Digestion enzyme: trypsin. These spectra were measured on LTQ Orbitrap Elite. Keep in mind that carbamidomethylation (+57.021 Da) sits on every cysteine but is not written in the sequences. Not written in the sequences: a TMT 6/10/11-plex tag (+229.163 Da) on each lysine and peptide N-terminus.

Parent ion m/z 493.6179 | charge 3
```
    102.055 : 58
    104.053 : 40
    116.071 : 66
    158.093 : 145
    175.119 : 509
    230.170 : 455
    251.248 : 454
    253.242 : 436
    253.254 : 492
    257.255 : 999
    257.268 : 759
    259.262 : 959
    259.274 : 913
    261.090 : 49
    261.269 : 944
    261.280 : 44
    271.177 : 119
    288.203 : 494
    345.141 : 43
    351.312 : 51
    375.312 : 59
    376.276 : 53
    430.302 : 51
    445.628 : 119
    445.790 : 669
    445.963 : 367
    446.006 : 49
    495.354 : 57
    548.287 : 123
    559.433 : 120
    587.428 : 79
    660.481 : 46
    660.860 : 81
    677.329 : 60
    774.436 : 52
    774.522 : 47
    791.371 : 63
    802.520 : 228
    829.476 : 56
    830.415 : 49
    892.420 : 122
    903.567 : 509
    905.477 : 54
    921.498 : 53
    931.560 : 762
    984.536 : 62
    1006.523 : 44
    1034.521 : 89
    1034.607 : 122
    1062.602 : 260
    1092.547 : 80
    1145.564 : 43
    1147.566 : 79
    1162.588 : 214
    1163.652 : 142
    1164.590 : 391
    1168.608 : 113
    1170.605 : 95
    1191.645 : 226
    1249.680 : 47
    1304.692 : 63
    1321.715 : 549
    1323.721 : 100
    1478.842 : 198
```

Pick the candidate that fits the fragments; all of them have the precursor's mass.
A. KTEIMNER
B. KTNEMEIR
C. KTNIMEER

Choice B (KTNEMEIR). b and y ions with a match: 4 for A, 11 for B and 6 for C.

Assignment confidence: 99%
Peak identities: 102.055 imm E; 104.053 imm M; 158.093 y1-NH3; 175.119 y1; 230.170 whole tag; 271.177 y2-NH3; 288.203 y2; 345.141 int TNE; 548.287 y4; 559.433 a1; 587.428 b1; 660.481 a2; 677.329 y5; 774.522 a3; 791.371 y6; 802.520 b3; 892.420 y7; 903.567 a4; 931.560 b4; 1034.607 a5; 1062.602 b5; 1163.652 a6; 1191.645 b6; 1478.842 precursor